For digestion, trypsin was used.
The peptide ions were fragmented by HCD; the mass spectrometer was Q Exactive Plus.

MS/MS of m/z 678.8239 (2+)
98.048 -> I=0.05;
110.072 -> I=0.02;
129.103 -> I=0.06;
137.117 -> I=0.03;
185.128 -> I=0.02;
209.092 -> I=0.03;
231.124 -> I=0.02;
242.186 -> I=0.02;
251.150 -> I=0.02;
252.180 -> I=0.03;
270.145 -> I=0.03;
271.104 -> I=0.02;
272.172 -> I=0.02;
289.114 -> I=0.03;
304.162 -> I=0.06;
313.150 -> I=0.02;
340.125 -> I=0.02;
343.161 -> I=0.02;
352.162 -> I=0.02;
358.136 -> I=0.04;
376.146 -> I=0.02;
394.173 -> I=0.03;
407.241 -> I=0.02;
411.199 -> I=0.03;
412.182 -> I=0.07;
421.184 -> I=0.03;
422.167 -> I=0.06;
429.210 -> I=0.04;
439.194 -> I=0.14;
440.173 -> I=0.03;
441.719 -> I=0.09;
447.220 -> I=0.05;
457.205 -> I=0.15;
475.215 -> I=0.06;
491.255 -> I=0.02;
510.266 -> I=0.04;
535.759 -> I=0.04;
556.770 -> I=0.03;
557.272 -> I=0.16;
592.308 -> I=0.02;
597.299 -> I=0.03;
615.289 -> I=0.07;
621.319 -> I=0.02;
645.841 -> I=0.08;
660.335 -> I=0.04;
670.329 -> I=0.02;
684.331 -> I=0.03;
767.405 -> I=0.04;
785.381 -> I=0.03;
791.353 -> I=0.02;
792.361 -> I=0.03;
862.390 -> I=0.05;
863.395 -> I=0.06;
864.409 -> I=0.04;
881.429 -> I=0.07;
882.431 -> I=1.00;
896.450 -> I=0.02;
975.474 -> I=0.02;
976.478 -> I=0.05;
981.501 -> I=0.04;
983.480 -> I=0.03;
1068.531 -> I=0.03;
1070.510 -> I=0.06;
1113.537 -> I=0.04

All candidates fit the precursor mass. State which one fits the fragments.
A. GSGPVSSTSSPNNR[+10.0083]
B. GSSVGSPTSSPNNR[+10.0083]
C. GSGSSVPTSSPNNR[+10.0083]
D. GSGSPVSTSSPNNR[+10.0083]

C
Ion types: b and y; matched: 5 for A, 8 for B, 13 for C and 7 for D.

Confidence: almost certain, 99%
Fragment annotation: {"185.128": "y1", "510.266": "y4", "597.299": "y5", "684.331": "y6", "785.381": "y7", "882.431": "y8", "441.719": "y8²⁺", "981.501": "y9", "491.255": "y9²⁺", "1068.531": "y10", "289.114": "b4", "376.146": "b5", "475.215": "b6", "271.104": "b4-H2O", "358.136": "b5-H2O", "457.205": "b6-H2O", "447.220": "a6"}